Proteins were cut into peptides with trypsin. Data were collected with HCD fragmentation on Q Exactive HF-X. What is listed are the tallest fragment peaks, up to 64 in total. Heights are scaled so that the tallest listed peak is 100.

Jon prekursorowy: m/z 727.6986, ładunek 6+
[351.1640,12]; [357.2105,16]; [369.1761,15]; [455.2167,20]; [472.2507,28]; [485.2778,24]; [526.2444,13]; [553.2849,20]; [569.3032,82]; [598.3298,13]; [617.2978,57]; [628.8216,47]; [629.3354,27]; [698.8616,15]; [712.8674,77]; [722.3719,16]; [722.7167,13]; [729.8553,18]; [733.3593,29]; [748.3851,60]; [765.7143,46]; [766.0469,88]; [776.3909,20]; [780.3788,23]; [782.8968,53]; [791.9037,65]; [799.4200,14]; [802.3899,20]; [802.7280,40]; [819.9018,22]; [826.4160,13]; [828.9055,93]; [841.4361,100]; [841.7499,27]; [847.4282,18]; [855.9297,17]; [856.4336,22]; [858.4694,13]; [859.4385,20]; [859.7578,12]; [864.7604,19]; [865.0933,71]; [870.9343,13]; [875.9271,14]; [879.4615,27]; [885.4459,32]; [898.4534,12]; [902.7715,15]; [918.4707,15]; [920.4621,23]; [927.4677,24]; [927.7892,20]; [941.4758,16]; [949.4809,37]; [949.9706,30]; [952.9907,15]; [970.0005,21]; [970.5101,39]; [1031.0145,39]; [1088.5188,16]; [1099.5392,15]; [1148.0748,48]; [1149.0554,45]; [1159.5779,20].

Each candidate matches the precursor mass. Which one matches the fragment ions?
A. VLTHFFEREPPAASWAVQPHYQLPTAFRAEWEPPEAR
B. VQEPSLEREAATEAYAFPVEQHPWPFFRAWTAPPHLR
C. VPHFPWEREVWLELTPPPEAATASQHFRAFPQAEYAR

Choice A (VLTHFFEREPPAASWAVQPHYQLPTAFRAEWEPPEAR).

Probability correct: 0.99
Identified fragments: 841.4361 y21+++; 828.9055 y14++; 766.0469 y19+++ isotope; 569.3032 y5; 712.8674 b12++; 865.0933 y22+++; 791.9037 b14++; 748.3851 b13++; 782.8968 b14-H2O++; 1148.0748 y19++; 628.8216 b10++; 765.7143 y19+++; 970.5101 b17++ isotope; 1031.0145 y17++; 949.4809 y16++; 885.4459 y15++; 733.3593 y18+++; 472.2507 y4; 780.3788 y13++; 920.4621 b16++; 819.9018 y14-H2O++; 856.4336 b7-H2O; 970.0005 b17++; 1159.5779 b9; 455.2167 y4-NH3; 864.7604 b22+++; 729.8553 y12++; 1099.5392 y18++; 875.9271 b15-H2O++; 598.3298 b5